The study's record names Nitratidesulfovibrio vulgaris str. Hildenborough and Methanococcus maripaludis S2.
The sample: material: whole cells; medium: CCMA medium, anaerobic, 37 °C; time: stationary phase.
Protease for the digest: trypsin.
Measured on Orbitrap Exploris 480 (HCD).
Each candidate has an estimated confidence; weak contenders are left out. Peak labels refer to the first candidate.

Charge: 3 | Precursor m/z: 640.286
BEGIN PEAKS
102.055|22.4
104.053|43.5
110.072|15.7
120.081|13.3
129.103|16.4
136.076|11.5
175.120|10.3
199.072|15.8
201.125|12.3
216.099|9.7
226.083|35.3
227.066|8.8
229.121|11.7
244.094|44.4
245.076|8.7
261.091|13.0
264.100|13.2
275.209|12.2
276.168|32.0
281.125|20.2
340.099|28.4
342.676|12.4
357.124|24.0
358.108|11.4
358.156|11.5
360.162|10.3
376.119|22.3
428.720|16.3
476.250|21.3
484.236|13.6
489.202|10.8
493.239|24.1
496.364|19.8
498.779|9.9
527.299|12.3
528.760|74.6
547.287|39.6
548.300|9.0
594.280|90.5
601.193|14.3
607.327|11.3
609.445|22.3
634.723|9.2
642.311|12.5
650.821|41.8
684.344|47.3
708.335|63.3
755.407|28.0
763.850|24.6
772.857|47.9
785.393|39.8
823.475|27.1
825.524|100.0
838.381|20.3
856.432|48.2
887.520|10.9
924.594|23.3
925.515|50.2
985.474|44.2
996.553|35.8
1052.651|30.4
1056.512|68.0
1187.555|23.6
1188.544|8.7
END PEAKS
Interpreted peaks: y11²⁺ at 594.28, y10²⁺ at 528.76, y10 at 1056.51, y13²⁺ at 708.34, y8 at 856.43, y14²⁺ at 772.86, y6 at 684.34, b2 at 244.09, y9 at 985.47, imm M at 104.05, y12²⁺ at 650.82, y7 at 785.39, y5 at 547.29, b2-H2O at 226.08, y2 at 276.17, y14-H2O²⁺ at 763.85, y9²⁺ at 493.24, b3-H2O at 357.12, y11 at 1187.56, a1 at 102.06, MED internal at 376.12, y4 at 476.25, y15²⁺ at 838.38, y8²⁺ at 428.72, imm H at 110.07, b5-H2O at 601.19, y9-H2O²⁺ at 484.24, ME internal at 261.09, y12-NH3²⁺ at 642.31, y6²⁺ at 342.68, DL-CO internal at 201.13, DL internal at 229.12, b3-NH3 at 358.11, MEDL internal at 489.20, DLM internal at 360.16, y1 at 175.12, a2 at 216.10, b2-NH3 at 227.07, ED internal at 245.08
Sequences that fit:
1) ENMEDLMAEATHAAETR (99%)
Chemical formula: C76H123N23O31S2
Monoisotopic mass: 1917.8197 Da
Matched intensity: 67%
Bond coverage: 14 of 16
Organism: Nitratidesulfovibrio vulgaris
Another precursor seems to contribute: RLLLLTDVAGILDHDKK, 3+, precursor 640.72. Ions: y2 at 275.21, b4 at 496.36, y4 at 527.30, b5 at 609.45, y6 at 755.41, b7 at 825.52, b8 at 924.59, y8 at 925.52, y9 at 996.55, b10 at 1052.65